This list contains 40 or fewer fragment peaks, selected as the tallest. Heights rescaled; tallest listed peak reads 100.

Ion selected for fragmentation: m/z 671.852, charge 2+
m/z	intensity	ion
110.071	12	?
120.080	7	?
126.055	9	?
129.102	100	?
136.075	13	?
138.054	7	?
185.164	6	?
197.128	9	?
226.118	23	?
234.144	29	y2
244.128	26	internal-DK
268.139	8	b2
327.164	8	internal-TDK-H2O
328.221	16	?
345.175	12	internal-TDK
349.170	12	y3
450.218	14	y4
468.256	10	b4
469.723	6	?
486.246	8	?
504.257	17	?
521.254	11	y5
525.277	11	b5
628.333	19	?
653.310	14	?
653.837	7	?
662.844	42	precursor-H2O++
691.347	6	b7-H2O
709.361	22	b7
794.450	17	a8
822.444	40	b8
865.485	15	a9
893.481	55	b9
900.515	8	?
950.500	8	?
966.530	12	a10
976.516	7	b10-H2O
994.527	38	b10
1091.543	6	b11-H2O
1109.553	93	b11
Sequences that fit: {"(pyro)-QRSLGPSLATDKS": "99%"}
Theoretical neutral mass: 1341.6888 Da; Intensity explained: 63%; Cleavages seen: 8 of 12; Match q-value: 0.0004; From protein: Thioredoxin-related transmembrane protein 1 (TMX1, Q9H3N1); Protein's organism: Homo sapiens; Measured neutral mass: 1341.689 Da; Order not shown by the fragments: Q1-R2, S3-L4, P6-S7, K12-S13

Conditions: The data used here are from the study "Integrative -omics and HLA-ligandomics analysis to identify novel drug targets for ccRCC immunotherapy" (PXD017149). The sample is from Homo sapiens. Experimental condition: material: tumor tissue; clinical group: clear cell renal cell carcinoma; extract: HLA class II peptides (Tü39 and L243 immunoprecipitation). Protease digestion: not performed. Fragment spectra were generated by HCD and measured on LTQ Orbitrap.